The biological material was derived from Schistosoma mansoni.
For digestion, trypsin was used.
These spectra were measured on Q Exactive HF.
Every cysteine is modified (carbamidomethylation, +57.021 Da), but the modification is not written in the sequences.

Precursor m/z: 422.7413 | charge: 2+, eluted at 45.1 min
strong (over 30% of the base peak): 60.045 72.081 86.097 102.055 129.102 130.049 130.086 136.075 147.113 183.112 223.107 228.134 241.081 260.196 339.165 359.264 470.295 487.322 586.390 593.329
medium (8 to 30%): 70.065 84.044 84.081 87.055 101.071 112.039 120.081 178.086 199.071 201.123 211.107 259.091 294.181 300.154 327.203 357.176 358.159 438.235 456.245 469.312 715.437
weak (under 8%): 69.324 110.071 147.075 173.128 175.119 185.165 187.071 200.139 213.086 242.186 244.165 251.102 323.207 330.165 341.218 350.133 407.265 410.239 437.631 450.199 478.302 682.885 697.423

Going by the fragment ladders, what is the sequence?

In neutral form, the 2+ precursor at m/z 422.7413 has a mass of 843.468 Da.

The y ladder begins at 19.018 (water plus a proton) and is read from the C-terminus:
y1 147.113: +128.095 = K
y2 260.196: +113.083 = L/I
y3 359.264: +99.068 = V
y4 487.322: +128.058 = Q
y5 586.390: +99.068 = V
y6 715.437: +129.047 = E
Remainder from the last y ion to MH+: 129.04 = perhaps E

Beginning at a proton (1.007), read the b ions from the N-terminus:
b1 130.049: +129.042 = perhaps E
b2 259.091: +129.042 = E
b3 358.159: +99.068 = V

Together the steps give [129.042]EVQVLK, with each open stretch written as its mass. Mass does not tell L from I, so L stands for either.

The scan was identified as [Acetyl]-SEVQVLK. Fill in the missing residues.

129.042 Da is [Acetyl]-S, whose residues add up to 129.043.
Whole peptide: calculated 843.470 Da, measured 843.468.

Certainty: confident, 99%
What each peak is:
  147.113 y1 +K
  260.196 y2 +L
  359.264 y3 +V
  487.322 y4 +Q
  244.165 y4(2+)
  586.390 y5 +V
  715.437 y6 +E
  130.049 b1 +[Acetyl]-S
  259.091 b2 +E
  358.159 b3 +V
  129.102 y1-H2O
  130.086 y1-NH3
  242.186 y2-H2O
  469.312 y4-H2O
  470.295 y4-NH3
  697.423 y6-H2O
  241.081 b2-H2O
  102.055 a1
  330.165 a3
  200.139 int. VQ-CO
  228.134 int. VQ
  327.203 int. VQV
  339.165 int. EVQ-H2O
  341.218 int. QVL
  357.176 int. EVQ
  456.245 int. EVQV
  60.045 S immonium
  72.081 V immonium
  84.044 E-H2O immonium
  84.081 K-NH3 immonium
  86.097 L/I immonium
  101.071 Q immonium